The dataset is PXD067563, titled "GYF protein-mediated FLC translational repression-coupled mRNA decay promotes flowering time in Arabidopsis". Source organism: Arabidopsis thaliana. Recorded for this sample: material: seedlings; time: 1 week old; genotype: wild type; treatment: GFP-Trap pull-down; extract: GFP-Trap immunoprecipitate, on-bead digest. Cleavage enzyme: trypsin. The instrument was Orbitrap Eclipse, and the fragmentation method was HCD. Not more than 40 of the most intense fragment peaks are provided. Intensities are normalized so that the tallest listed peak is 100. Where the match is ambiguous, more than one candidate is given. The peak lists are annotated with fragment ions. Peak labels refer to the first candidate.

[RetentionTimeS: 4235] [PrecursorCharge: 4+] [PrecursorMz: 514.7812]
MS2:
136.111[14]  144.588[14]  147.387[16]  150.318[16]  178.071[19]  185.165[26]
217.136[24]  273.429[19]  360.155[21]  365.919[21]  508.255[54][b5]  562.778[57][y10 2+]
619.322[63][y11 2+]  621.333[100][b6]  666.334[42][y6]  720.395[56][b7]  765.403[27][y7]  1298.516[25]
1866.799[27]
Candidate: AHELGLVVLMDIVHSHASK
Probability correct: 90%
Not ruled out: none in contention
Explained intensity: 62%; Stretches of unproven order: A1-G5, M10-I12, H14-K19